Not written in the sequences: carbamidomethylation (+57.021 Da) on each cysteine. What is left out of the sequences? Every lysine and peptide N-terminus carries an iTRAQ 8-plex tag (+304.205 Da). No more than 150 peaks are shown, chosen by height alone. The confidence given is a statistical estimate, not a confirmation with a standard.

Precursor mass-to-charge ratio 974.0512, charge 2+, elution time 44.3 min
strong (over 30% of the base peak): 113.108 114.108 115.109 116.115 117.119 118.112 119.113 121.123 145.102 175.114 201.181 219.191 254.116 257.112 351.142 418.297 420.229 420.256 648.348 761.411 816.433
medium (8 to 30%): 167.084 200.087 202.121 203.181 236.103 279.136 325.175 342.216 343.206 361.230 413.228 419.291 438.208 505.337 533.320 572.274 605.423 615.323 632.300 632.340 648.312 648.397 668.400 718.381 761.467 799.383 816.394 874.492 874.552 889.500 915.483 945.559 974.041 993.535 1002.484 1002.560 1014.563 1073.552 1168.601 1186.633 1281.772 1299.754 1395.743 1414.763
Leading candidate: DLDLLASVPSPSSVSR, probability 99%
Modifications: only the fixed ones | Formula: C77[13C]7H143N22[15N]O29 | Theoretical neutral mass: 1946.0627 Da | Source protein: Small ArfGAP2 (Smap2, A0A8J8XM71) | Species: Rattus norvegicus | Measured neutral mass: 1946.088 Da | Order not shown by the fragments: D1-L2, P9-S10, P11-R16
Peak identities: 113.108 = reporter ion, 114.108 = reporter ion, 115.109 = reporter ion, 116.115 = reporter ion, 117.119 = reporter ion, 118.112 = reporter ion, 119.113 = reporter ion, 343.206 = y3-H2O+, 505.337 = a2+, 533.320 = b2+, 632.340 = y6+, 648.348 = b3+, 799.383 = y8-NH3+, 816.433 = y8+, 915.483 = y9+, 945.559 = b6+, 974.041 = precursor++, 1014.563 = b7-H2O+, 1073.552 = y11+, 1186.633 = y12+, 1414.763 = y14+

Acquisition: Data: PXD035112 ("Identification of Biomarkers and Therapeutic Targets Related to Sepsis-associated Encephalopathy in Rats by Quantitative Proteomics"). Taxonomy: Rattus norvegicus. Recorded for this sample: strain: Sprague-Dawley; material: whole brain tissue; time: 24 h after surgery; mixed groups: cecal ligation and puncture sepsis and sham surgery. Cleaved with trypsin. Data acquired on TripleTOF 5600.